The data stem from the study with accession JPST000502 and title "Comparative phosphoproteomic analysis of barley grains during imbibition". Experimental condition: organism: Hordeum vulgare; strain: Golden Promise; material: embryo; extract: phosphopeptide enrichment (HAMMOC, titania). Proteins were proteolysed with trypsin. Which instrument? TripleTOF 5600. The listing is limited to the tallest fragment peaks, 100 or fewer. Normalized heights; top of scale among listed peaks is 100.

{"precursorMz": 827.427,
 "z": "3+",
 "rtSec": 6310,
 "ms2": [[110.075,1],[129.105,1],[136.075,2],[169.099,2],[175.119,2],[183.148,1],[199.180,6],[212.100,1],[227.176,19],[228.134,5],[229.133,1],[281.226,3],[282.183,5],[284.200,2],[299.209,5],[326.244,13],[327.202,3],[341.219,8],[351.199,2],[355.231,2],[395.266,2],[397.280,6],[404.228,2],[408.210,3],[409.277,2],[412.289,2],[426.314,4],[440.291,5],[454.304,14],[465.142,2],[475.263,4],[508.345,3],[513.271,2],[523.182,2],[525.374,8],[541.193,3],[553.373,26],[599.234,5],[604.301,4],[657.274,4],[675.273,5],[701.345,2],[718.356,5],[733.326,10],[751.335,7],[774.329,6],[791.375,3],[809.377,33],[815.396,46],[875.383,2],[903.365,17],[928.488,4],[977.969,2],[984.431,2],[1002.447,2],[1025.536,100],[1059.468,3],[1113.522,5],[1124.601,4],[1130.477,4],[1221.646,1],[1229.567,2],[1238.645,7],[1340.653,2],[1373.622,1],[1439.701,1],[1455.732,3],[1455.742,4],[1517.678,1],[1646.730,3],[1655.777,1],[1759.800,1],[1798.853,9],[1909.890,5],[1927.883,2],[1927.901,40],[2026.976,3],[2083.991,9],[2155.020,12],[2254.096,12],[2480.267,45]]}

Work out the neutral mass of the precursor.
Subtract 1.00728 from the m/z and multiply the result by 3: 2479.259 Da.

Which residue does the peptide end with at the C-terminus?
R = arginine.

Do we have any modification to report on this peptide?
Yes, the peptide bears glutathionylation on C10.

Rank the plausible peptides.
LLVAGVPALC(+305.07)NVPIPNEAAGTR
P(correct): 0.90

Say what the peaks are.
internal PA	169.099
y1+	175.119
a2+	199.180
b2+	227.176
internal VAG	228.134
y5-H2O++	229.133
internal PAL	282.183
b3+	326.244
internal VAGV	327.202
internal LVAG	341.219
b4+	397.280
y4+	404.228
y8++	408.210
b5+	454.304
y5+	475.263
y10++	513.271
a6+	525.374
b6+	553.373
y6+	604.301
y7+	718.356
y8+	815.396
internal PALC(+305.07)NV	903.365
y9+	928.488
y10+	1025.536
y11+	1124.601
y12+	1238.645
b12+	1455.732
y13+	1646.730
y14+	1759.800
y16-H2O+	1909.890
y16+	1927.901
y17+	2026.976
y18+	2083.991
y19+	2155.020
y20+	2254.096
precursor+	2480.267

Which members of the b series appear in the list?
b2, b3, b4, b5, b6 and b12.

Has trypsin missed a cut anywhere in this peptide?
No, none.

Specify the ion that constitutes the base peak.
Peak at m/z 1025.536, assigned y10+: the last 10 residues (PIPNEAAGTR), charge 1+.